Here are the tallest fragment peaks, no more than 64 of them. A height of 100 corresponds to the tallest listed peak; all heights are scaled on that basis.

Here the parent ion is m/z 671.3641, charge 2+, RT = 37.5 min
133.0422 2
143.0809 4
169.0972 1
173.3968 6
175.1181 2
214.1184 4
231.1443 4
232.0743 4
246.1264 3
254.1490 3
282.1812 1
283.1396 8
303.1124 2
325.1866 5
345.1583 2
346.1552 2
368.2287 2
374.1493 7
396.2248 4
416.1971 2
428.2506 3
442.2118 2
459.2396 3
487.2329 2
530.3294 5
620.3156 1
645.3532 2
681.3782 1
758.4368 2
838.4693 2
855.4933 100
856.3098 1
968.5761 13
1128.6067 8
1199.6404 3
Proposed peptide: AAAC[Carbamidomethyl]IPLDLLER
Posterior probability: 0.99
Mods: carbamidomethylation on C4
Explained intensity: 82%
Protein match: Phthiodiolone/phenolphthiodiolone dimycocerosates ketoreductase (FEAC_23860, A0A0D8FSH7)
Location: 283-294
Species: Ferrimicrobium acidiphilum
Residues the ladder does not order: L9-E11
Annotation:
133.0422	imm. C(cam)
143.0809	b2
175.1181	y1
214.1184	b3
232.0743	int AC[Carbamidomethyl]
303.1124	int AAC[Carbamidomethyl]
345.1583	int AC[Carbamidomethyl]I
346.1552	a4
374.1493	b4
416.1971	int AAC[Carbamidomethyl]I
428.2506	y7++
442.2118	int AC[Carbamidomethyl]IP
459.2396	a5
487.2329	b5
530.3294	y4
645.3532	y5
681.3782	int PLDLLE
758.4368	y6
838.4693	y7-NH3
855.4933	y7
968.5761	y8
1128.6067	y9
1199.6404	y10

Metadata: Origin (species): Ferrimicrobium acidiphilum DSM 19497. Sample conditions: run type: fraction series; strain: DSM 19497; material: cells; fraction: basic reverse phase fraction 10. The proteins were cleaved with trypsin. The instrument in this experiment was Orbitrap Fusion; ions were fragmented by HCD.